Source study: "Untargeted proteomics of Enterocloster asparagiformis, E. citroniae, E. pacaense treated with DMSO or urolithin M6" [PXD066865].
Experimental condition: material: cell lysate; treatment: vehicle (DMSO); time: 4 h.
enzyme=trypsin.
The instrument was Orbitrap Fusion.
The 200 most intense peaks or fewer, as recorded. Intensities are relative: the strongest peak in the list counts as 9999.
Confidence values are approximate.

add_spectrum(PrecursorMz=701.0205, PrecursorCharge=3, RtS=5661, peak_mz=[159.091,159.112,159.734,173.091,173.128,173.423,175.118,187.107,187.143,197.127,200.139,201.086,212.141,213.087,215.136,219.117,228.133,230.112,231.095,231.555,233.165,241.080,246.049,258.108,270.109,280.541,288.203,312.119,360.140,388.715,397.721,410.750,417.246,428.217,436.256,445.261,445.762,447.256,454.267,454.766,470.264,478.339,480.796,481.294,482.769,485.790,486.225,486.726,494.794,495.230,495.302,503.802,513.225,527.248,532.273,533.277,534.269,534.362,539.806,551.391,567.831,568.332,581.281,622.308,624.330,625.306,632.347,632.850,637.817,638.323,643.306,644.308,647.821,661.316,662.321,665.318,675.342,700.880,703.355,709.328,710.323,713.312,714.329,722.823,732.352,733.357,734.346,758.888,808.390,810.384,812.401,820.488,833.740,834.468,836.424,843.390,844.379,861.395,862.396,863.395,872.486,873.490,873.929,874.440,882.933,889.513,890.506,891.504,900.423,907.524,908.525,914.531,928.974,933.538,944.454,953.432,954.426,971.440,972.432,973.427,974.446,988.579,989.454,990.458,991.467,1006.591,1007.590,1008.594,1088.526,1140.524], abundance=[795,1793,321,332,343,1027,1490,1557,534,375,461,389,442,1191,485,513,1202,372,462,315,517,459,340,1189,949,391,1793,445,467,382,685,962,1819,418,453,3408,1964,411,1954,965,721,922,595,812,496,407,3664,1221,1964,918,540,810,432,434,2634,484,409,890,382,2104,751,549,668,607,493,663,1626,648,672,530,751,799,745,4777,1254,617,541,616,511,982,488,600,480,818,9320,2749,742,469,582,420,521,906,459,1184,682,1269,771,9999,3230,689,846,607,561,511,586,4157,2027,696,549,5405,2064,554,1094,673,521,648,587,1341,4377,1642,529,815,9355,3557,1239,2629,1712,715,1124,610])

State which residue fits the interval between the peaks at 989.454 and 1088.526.
gap=99.072; residue=valine (V); residue mass=99.068

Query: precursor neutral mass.
A neutral mass of 2100.040 Da follows from (m/z − 1.00728) × 3.

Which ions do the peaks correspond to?
175.118 -> y1 +R, 288.203 -> y2 +L, 417.246 -> y3 +E, 532.273 -> y4 +D, 661.316 -> y5 +E, 732.352 -> y6 +A, 861.395 -> y7 +E, 989.454 -> y8 +Q, 495.230 -> y8^2+, 1088.526 -> y9 +V, 643.306 -> y5-H2O, 843.390 -> y7-H2O, 971.440 -> y8-H2O, 972.432 -> y8-NH3, 486.225 -> y8-H2O^2+, 159.112 -> int. SV-CO, 173.091 -> int. EA-CO, 187.107 -> int. SV, 200.139 -> int. VQ-CO, 201.086 -> int. EA, 213.087 -> int. PD, 228.133 -> int. VQ, 230.112 -> int. QE-CO, 258.108 -> int. QE, 270.109 -> int. PDG, 428.217 -> int. VQEA, 486.726 -> y8-H2O^2+ iso1, 533.277 -> y4 iso1, 662.321 -> y5 iso1, 733.357 -> y6 iso1, 862.396 -> y7 iso1, 863.395 -> y7 iso2, 973.427 -> y8-NH3 iso1, 990.458 -> y8 iso1, 991.467 -> y8 iso2

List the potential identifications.
1. (+42.01)-M(+15.99)KIILPDGSVQEAEDELR (prob. 0.95)